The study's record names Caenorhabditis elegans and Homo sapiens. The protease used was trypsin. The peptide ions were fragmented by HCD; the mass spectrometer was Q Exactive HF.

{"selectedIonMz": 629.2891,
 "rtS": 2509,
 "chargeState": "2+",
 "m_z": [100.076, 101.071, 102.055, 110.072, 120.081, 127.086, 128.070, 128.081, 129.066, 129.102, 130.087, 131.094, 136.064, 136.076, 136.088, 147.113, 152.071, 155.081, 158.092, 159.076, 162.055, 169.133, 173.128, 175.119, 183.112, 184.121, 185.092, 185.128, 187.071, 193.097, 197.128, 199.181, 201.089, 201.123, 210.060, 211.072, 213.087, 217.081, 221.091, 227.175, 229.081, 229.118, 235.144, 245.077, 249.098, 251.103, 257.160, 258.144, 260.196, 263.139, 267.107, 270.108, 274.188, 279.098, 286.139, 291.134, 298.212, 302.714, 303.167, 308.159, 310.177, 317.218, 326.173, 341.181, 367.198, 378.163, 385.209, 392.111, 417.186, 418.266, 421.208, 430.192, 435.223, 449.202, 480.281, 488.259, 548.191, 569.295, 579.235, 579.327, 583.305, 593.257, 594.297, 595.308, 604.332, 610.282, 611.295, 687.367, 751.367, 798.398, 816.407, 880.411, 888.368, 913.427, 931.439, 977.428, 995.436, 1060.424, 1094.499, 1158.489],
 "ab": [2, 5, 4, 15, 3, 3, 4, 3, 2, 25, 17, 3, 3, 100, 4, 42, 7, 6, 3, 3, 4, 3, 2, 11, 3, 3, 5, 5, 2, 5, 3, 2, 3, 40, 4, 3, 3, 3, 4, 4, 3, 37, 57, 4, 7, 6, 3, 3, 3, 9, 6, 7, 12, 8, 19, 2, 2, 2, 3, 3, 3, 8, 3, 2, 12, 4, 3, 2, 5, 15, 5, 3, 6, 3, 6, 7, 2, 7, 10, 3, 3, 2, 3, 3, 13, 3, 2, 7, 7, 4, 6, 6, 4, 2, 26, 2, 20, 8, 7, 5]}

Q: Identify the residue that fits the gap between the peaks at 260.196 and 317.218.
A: The match is glycine (G): gap 57.022, residue mass 57.021.

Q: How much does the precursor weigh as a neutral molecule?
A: Applying (m/z − 1.00728) × 2 yields 1256.564 Da.

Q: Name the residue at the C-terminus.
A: Residue: lysine (K).

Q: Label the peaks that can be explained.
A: 147.113: y1, 260.196: y2, 317.218: y3, 418.266: y4, 604.332: y6, 751.367: y7, 880.411: y8, 995.436: y9, 1158.489: y10, 263.139: b2, 378.163: b3, 129.102: y1-H2O, 130.087: y1-NH3, 687.367: y7-CH4SO, 816.407: y8-CH4SO, 931.439: y9-CH4SO, 977.428: y9-H2O, 1094.499: y10-CH4SO, 235.144: a2, 392.111: int. DEM(ox), 102.055: imm E, 136.076: imm Y

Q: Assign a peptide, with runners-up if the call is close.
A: VYDEM(ox)GETGLK
Confidence: confident, 99%
Close rivals: none in contention

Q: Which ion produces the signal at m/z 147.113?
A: The identity of the m/z 147.113 peak is y1: the last residue (K), charge 1+.

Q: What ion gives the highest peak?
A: Ion: imm Y. m/z: 136.076. Corresponds to the immonium ion of tyrosine.